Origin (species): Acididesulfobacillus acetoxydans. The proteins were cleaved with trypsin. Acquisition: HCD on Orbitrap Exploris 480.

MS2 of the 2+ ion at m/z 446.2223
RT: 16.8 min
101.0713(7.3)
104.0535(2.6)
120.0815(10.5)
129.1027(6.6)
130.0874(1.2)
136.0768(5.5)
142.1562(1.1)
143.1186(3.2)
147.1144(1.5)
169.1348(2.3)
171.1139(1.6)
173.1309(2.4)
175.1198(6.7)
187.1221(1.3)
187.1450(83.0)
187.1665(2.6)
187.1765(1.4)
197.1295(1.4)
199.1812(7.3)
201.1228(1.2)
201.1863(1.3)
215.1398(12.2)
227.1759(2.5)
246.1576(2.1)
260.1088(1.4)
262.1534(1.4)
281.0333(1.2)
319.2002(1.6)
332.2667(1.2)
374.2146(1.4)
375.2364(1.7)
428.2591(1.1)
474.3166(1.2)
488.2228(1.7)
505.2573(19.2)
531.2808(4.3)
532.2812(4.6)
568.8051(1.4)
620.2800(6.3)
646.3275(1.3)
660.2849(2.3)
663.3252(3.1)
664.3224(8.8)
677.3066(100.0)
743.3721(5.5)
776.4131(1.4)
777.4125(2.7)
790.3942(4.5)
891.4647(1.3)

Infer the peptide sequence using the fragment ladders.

The precursor has m/z 446.2223 and charge 2+, which gives a neutral mass of 890.430 Da.

y series | from C-terminus | start H2O + H+ (19.018):
y1 175.1198: +156.1020 = R
y2 246.1576: +71.0378 = A
y3 374.2146: +128.0570 = Q
y4 505.2573: +131.0427 = M
y5 620.2800: +115.0227 = D
y6 677.3066: +57.0266 = G
y7 790.3942: +113.0876 = L/I
Beyond the last y ion, up to the whole peptide (MH+): 101.04 = T

The peptide matched here is TLGDMQAR; its mass is calculated as 890.428 Da. Caveat: nothing in these steps tells L from I.

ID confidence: almost certain, 99%
Fragment matches:
mz,ion
101.07,immonium Q
104.05,immonium M
143.12,LG-CO internal
171.11,LG internal
175.12,y1+
187.15,a2+
197.13,b2-H2O+
215.14,b2+
246.16,y2+
260.11,MQ internal
374.21,y3+
505.26,y4+
620.28,y5+
660.28,y6-NH3+
677.31,y6+
790.39,y7+